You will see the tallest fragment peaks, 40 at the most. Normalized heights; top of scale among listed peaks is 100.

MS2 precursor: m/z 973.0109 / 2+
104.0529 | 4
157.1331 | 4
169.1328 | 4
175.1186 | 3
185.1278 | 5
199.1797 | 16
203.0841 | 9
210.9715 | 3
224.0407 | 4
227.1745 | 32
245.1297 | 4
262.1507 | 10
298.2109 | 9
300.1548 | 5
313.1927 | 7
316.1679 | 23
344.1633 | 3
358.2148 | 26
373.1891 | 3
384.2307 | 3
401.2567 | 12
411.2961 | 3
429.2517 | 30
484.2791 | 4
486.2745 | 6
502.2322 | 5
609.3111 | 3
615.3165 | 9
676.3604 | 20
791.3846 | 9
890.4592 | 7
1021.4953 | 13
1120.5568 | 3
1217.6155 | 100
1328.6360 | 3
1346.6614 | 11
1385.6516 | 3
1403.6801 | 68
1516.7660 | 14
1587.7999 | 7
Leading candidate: LLMAIGEPVMVDTALESR (firm)
Formula: C84H145N21O27S2; Calculated monoisotopic mass: 1944.0060 Da; Intensity explained: 88%; Bond coverage: 13 of 17; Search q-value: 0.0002; Measured neutral mass: 1944.007 Da; Order not fixed by the main ion series: T13-E16
Labelled peaks: immonium M (104.05); internal AI-CO (157.13); y1 (175.12); internal AI (185.13); a2 (199.18); internal MA (203.08); b2 (227.17); internal LM (245.13); y2 (262.15); internal IGE (300.15); internal LMA (316.17); b3 (358.21); internal MAIG (373.19); a4 (401.26); b4 (429.25); y11++ (609.31); y6 (676.36); y7 (791.38); y8 (890.46); y9 (1021.50); y10 (1120.56); y11 (1217.62); y12-H2O (1328.64); y12 (1346.66); y13 (1403.68); y14 (1516.77); y15 (1587.80)

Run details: Proteins were proteolysed with trypsin. Instrument of acquisition: Q Exactive HF.